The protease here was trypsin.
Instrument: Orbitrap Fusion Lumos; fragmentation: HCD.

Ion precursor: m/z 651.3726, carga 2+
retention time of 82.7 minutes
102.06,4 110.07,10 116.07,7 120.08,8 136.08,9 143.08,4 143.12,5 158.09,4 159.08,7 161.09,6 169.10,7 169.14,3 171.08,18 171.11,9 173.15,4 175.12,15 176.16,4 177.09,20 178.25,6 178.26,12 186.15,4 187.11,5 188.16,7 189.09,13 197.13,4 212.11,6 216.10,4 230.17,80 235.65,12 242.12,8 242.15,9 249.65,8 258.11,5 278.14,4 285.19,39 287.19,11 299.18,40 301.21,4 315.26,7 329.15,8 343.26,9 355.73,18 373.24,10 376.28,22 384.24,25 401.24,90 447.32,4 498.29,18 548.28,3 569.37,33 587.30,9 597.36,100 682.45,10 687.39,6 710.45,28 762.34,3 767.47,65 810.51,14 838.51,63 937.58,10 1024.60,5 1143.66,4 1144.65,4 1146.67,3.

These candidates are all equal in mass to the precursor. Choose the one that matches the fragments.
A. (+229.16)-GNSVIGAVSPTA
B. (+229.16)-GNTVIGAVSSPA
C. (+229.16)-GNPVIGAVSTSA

C fits best.

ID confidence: 0.99
Peak assignments:
597.36,b4
401.24,b2
230.17,tag ion
767.47,b6
838.51,b7
569.37,a4
710.45,b5
177.09,y2
171.08,internal ST-H2O
498.29,b3
810.51,a7
189.09,internal ST
287.19,b1
682.45,a5
373.24,a2
937.58,b8
171.11,internal IG
242.15,internal IGA
169.10,internal VS-H2O
159.08,y2-H2O
161.09,internal ST-CO
212.11,internal NP
187.11,internal VS
143.12,internal IG-CO
1024.60,b9
197.13,internal PV
278.14,y3
169.14,internal PV-CO